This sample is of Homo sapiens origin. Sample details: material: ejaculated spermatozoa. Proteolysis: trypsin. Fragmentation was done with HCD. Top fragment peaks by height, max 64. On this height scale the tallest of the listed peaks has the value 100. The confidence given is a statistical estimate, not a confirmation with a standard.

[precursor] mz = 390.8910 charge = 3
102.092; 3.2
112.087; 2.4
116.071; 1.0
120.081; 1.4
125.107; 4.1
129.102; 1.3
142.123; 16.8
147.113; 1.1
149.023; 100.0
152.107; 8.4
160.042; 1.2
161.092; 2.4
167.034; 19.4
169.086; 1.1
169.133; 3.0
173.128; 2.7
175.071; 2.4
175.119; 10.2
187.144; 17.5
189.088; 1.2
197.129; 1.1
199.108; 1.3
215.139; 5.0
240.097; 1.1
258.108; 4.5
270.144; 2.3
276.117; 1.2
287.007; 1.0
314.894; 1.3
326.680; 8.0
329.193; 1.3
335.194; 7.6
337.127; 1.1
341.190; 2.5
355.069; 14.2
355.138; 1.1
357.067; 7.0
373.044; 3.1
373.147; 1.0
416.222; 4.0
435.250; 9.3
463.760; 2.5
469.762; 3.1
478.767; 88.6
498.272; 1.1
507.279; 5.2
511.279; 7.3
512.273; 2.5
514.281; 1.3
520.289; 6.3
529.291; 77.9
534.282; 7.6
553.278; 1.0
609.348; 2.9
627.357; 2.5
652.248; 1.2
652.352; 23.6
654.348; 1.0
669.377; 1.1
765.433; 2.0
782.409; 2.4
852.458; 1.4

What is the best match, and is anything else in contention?
LTSSLPRSPGR
Posterior probability: 99%

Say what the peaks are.
y9 2+ = 478.767, y10 2+ = 529.291, y6-NH3 = 652.352, a2 = 187.144, y1 = 175.119, y8 2+ = 435.250, y6-NH3 2+ = 326.680, y6 2+ = 335.194, y10-H2O 2+ = 520.289, b2 = 215.139, TSS-H2O internal = 258.108, y4 = 416.222, y9-H2O 2+ = 469.762, PRS internal = 341.190, TS-CO internal = 161.092, SS internal = 175.071, imm(R-NH3) = 112.087, y7-NH3 = 765.433, y3 = 329.193, TS internal = 189.088, TSS internal = 276.117, y6 = 669.377, b2-H2O = 197.129

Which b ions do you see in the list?
b2.